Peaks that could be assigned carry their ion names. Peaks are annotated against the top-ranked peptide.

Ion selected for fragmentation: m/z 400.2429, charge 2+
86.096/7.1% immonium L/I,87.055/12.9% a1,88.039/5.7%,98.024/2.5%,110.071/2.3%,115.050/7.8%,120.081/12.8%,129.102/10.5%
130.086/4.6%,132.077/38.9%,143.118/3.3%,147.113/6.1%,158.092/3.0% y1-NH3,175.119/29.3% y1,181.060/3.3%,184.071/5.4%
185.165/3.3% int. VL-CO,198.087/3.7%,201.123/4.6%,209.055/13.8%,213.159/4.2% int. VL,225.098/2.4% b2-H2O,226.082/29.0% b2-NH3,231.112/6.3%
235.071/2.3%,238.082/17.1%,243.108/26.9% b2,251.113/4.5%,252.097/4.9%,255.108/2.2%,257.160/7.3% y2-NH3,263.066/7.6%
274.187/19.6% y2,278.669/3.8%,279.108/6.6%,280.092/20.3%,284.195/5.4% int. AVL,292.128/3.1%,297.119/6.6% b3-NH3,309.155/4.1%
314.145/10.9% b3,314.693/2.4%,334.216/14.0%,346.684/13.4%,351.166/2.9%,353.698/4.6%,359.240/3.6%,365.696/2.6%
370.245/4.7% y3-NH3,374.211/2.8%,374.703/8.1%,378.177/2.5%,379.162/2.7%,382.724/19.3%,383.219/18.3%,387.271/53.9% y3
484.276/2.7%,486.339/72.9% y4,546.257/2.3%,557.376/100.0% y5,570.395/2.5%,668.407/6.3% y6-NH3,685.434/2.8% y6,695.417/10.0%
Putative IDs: {"NQAVLVR": 0.99}
Calculated monoisotopic mass: 798.4712 Da
Precursor error: +0.1 ppm
Explained intensity: 56%
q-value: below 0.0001
Residues whose order the peaks leave open: none

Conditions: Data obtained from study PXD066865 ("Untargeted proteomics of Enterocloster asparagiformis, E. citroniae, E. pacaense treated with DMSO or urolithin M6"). Conditions of this sample: material: cell lysate; treatment: vehicle (DMSO); time: 4 h. Protein cleavage by trypsin. Recorded on Orbitrap Fusion.